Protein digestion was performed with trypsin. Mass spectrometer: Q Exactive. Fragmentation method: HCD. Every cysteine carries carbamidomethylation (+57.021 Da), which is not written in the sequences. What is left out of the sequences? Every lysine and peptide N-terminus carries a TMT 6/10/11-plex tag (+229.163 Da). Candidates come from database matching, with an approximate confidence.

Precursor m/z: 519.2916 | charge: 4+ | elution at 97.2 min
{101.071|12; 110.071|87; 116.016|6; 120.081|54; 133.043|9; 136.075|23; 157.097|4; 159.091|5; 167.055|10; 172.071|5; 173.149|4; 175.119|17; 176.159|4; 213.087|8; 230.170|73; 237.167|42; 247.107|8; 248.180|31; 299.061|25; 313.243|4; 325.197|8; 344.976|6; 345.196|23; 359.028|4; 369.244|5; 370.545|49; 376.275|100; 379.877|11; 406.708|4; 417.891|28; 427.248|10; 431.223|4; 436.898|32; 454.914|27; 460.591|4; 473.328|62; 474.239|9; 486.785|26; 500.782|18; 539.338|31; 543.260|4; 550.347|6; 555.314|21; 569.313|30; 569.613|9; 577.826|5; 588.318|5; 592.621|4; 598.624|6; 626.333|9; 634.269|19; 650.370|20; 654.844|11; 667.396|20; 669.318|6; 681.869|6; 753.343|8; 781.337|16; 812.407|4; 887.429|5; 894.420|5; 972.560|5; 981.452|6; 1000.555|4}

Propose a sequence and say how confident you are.
RPPLCFHNGVQYK - 0.99

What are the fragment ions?
mz,ion
101.071,Imm-Q
110.071,Imm-H
120.081,Imm-F
133.043,Imm-C(cam)
136.075,Imm-Y
157.097,internal GV
172.071,internal NG
230.170,whole tag
376.275,y1
379.877,b7^3
417.891,b8^3
427.248,b5^2
436.898,b9^3
500.782,b6^2
539.338,y2
569.313,b7^2
626.333,b8^2
650.370,y3-NH3
654.844,b9^2
667.396,y3
972.560,a6
1000.555,b6